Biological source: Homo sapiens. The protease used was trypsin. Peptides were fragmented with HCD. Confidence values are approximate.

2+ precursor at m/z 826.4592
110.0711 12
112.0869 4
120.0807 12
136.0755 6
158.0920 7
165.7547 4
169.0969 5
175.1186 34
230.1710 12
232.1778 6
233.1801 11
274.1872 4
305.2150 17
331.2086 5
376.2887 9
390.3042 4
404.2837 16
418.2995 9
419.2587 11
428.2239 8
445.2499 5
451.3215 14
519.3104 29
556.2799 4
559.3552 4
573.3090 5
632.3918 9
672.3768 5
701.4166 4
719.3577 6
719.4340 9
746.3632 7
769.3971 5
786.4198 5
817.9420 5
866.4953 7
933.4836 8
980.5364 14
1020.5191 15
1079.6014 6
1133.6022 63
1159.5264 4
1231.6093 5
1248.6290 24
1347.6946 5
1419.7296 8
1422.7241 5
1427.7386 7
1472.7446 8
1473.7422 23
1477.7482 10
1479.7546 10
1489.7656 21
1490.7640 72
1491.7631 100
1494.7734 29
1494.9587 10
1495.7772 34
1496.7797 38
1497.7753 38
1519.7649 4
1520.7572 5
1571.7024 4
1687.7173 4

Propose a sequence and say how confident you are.
(tmtpro)-VDISFNVQNGVR
Conf.: confident, 99%
Could also be: none

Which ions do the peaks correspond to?
y1 175.12, y2 274.19, y3 331.21, y4 445.25, y5 573.31, y6 672.38, y7 786.42, y8 933.48, y9 1020.52, y10 1133.60, y11 1248.63, b1 404.28, b2 519.31, b3 632.39, b5 866.50, b6 980.54, b7 1079.60, y1-NH3 158.09, y4-NH3 428.22, y5-NH3 556.28, y7-NH3 769.40, y11-NH3 1231.61, b4-H2O 701.42, a1 376.29, p-NH3++ 817.94, Imm-R-NH3 112.09, Imm-F 120.08, intact tag 305.22

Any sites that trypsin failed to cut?
Count: 0.